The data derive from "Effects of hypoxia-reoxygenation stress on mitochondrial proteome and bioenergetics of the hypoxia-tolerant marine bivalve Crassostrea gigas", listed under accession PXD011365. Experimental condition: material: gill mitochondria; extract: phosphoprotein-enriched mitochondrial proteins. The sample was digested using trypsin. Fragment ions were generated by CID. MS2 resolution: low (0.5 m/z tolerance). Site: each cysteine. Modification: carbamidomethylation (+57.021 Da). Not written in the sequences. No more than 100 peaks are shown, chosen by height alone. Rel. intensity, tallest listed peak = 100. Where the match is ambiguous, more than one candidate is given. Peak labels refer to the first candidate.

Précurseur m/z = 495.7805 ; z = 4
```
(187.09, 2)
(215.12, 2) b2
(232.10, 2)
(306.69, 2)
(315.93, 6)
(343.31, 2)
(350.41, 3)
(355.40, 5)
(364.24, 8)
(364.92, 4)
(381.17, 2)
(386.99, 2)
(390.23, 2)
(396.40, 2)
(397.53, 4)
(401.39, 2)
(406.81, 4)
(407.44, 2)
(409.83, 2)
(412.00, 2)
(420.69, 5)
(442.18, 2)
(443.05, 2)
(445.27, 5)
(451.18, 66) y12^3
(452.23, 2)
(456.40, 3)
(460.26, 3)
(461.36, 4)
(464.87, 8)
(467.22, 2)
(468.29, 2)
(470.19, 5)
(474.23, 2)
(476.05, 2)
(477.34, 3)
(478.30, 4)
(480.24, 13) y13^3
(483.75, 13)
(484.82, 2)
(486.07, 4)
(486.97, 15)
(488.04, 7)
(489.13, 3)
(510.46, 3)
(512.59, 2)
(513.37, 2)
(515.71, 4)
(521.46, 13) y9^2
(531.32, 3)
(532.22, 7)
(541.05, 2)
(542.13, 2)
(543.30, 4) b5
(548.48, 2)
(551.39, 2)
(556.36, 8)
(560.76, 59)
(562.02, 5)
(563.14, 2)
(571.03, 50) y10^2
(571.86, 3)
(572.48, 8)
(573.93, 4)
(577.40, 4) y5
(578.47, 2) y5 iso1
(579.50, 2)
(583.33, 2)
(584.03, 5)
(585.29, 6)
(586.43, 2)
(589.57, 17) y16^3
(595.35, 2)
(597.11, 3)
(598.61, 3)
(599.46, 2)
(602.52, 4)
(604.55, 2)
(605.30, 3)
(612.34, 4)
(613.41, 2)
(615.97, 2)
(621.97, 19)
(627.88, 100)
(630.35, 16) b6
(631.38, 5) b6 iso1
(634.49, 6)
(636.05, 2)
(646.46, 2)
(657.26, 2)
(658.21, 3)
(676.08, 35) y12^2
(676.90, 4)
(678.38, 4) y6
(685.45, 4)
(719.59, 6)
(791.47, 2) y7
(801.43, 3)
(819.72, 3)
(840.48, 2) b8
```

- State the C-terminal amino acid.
  Lysine, written K.

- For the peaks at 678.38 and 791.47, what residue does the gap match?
  The two peaks differ by 113.09; this matches leucine or isoleucine (L/I), residue mass 113.08.

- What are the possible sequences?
  VDKAESPLVLHLTSLTEK
Est. probability: 99%

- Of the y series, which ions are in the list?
  y5, y6, y7, y9, y10, y12, y13 and y16.